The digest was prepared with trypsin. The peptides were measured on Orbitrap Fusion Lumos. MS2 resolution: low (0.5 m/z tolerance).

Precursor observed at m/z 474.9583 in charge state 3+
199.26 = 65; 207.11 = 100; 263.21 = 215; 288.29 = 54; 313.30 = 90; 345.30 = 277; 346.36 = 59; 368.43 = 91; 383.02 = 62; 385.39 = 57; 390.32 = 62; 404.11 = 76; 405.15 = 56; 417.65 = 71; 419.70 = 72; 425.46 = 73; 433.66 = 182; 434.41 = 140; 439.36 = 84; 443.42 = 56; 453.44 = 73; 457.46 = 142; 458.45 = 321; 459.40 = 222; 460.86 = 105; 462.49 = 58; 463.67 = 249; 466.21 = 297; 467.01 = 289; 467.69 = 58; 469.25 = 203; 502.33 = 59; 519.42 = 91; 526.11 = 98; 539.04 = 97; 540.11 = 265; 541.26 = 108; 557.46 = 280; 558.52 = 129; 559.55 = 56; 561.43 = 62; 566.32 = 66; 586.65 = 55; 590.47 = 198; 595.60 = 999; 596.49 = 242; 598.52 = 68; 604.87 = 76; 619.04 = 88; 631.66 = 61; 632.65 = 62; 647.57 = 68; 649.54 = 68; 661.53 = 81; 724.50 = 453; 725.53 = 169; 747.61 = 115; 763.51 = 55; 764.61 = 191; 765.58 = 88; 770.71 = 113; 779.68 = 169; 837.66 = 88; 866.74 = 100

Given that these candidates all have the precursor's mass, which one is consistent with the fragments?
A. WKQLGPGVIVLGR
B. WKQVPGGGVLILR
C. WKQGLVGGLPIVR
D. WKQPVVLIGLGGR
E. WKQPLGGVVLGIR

E = WKQPLGGVVLGIR.

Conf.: confident
Fragment ions:
y_4 458.45
y_5 557.46
y_3 345.30
b_10 2+ 540.11
p-H2O 3+ 469.25
y_5 13C 558.52
y_8 770.71
y_12 2+ 619.04
b_3 443.42
y_2 288.29